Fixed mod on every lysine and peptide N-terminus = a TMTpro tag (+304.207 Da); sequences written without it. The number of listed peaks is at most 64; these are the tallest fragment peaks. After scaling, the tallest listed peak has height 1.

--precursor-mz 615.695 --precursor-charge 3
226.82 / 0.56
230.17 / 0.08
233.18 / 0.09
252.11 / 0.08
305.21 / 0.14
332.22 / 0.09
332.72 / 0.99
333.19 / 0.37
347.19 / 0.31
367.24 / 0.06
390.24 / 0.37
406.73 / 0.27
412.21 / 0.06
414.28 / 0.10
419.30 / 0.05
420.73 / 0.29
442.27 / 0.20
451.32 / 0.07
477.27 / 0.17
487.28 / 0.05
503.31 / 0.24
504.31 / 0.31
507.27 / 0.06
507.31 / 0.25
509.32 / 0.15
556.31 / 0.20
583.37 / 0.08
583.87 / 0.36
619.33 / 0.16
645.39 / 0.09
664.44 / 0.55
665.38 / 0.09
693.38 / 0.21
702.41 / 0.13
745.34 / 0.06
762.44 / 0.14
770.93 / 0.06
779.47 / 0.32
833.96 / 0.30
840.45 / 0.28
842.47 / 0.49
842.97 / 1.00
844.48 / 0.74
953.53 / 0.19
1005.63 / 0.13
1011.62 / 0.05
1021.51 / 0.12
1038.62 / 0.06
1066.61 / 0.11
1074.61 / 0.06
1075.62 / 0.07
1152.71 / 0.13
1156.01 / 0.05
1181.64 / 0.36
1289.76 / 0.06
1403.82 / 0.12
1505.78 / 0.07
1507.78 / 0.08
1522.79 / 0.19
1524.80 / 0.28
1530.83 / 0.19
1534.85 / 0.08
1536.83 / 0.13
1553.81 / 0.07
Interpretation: HNHFLLN(+0.98)GKR
Estimated probability: 0.99
Molecular formula: C71[13C]14H135N21[15N]4O20
Intensity explained: 44%
Bond coverage: 7 of 9
Observed mass: 1844.063 Da
Residues whose order the peaks leave open: G8-R10
Fragment ions:
226.82 / 0.56 none
230.17 / 0.08 none
233.18 / 0.09 none
252.11 / 0.08 internal NH
305.21 / 0.14 intact tag
332.22 / 0.09 none
332.72 / 0.99 y(3)++
333.19 / 0.37 none
347.19 / 0.31 b(3)++
367.24 / 0.06 none
390.24 / 0.37 y(4)++
406.73 / 0.27 none
412.21 / 0.06 b(4)-NH3++
414.28 / 0.10 a(1)
419.30 / 0.05 none
420.73 / 0.29 b(4)++
442.27 / 0.20 b(1)
451.32 / 0.07 none
477.27 / 0.17 b(5)++
487.28 / 0.05 none
503.31 / 0.24 none
504.31 / 0.31 none
507.27 / 0.06 none
507.31 / 0.25 none
509.32 / 0.15 none
556.31 / 0.20 b(2)
583.37 / 0.08 none
583.87 / 0.36 none
619.33 / 0.16 none
645.39 / 0.09 y(8)++
664.44 / 0.55 y(3)
665.38 / 0.09 a(3)
693.38 / 0.21 b(3)
702.41 / 0.13 y(9)++
745.34 / 0.06 none
762.44 / 0.14 y(4)-NH3
770.93 / 0.06 none
779.47 / 0.32 y(4)
833.96 / 0.30 none
840.45 / 0.28 b(4)
842.47 / 0.49 none
842.97 / 1.00 none
844.48 / 0.74 none
953.53 / 0.19 b(5)
1005.63 / 0.13 y(6)
1011.62 / 0.05 none
1021.51 / 0.12 none
1038.62 / 0.06 a(6)
1066.61 / 0.11 b(6)
1074.61 / 0.06 none
1075.62 / 0.07 none
1152.71 / 0.13 y(7)
1156.01 / 0.05 none
1181.64 / 0.36 b(7)
1289.76 / 0.06 y(8)
1403.82 / 0.12 y(9)
1505.78 / 0.07 none
1507.78 / 0.08 none
1522.79 / 0.19 none
1524.80 / 0.28 none
1530.83 / 0.19 none
1534.85 / 0.08 none
1536.83 / 0.13 none
1553.81 / 0.07 none

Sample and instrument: Proteolysis: trypsin. Measured on Orbitrap Fusion Lumos.